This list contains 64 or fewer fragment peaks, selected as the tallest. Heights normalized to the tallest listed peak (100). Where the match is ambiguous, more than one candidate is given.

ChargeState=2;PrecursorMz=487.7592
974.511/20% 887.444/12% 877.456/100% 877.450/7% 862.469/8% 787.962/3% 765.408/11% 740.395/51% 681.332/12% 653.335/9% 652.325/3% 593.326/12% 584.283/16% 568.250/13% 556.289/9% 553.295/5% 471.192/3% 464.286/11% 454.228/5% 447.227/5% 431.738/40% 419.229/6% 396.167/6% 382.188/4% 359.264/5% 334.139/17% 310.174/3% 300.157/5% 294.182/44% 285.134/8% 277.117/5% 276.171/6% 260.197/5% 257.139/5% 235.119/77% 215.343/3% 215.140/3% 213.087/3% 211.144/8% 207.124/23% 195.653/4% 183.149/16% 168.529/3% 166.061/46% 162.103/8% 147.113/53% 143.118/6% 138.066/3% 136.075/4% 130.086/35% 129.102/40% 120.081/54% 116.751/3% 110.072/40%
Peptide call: PHFEGIFK, high, 99%
Modified residues: none
Molecular formula: C48H67N11O11
Precursor mass error: +1.7 ppm
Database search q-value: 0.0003
Protein match: Apolipoprotein A-Ib (apoa1b, A0A0R4IKF0)
Position in protein: 241-248
What each peak is:
imm. H	110.07
imm. F	120.08
y1-H2O	129.10
y1-NH3	130.09
y1	147.11
a2	207.12
b2	235.12
internal HF-CO	257.14
y2-H2O	276.17
internal FE	277.12
internal HF	285.13
y2	294.18
internal EGI	300.16
internal FEG	334.14
b3	382.19
y4	464.29
b5	568.25
y5	593.33
a6	653.34
b6	681.33
y6	740.40
y7	877.46
precursor	974.51

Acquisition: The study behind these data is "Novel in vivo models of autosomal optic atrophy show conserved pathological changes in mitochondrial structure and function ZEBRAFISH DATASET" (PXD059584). The sample originates from Danio rerio. The sample: material: larval heads. Digestion protease: trypsin. The measurements were made on Q Exactive. Charge deconvolution was applied to those fragments whose charge was readable.